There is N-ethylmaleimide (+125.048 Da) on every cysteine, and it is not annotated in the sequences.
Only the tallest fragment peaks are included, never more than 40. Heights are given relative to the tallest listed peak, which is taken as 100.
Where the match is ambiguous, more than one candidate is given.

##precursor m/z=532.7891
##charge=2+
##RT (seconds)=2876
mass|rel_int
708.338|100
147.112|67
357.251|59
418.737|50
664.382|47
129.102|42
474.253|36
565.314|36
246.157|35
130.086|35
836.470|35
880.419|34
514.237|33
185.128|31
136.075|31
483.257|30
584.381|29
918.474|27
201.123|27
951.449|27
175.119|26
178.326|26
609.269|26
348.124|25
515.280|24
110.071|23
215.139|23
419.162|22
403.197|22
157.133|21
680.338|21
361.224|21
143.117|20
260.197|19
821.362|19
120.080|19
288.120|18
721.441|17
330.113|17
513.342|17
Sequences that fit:
1) VEDHAGVPLK | 99%
Elemental formula: C47H77N13O15
Intensity explained: 57%
Bond coverage: 9 of 9
Termini: one end was not made by the enzyme
Residues the ladder does not order: none
Fragment annotation:
ion	m/z
y1 +K	147.112
y2 +L	260.197
y3 +P	357.251
y5 +GV	513.342
y6 +A	584.381
y7 +H	721.441
y7(2+)	361.224
y8 +D	836.470
y8(2+)	418.737
y9(2+) +E	483.257
b6	609.269
b7 +V	708.338
b8(2+) +P	403.197
b9 +L	918.474
y1-H2O	129.102
y1-NH3	130.086
y9-H2O(2+)	474.253
a2	201.123
a7	680.338
imm H	110.071

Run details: Species listed for the study: Yarrowia lipolytica and Rhodotorula toruloides. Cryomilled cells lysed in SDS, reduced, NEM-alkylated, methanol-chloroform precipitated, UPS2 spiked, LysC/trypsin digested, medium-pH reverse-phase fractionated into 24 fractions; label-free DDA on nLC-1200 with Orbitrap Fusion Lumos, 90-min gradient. Experimental condition: strain: IFO0880; material: cells; method: label-free data-dependent acquisition, Orbitrap Fusion Lumos. The protease used was trypsin. The data were collected using HCD fragmentation.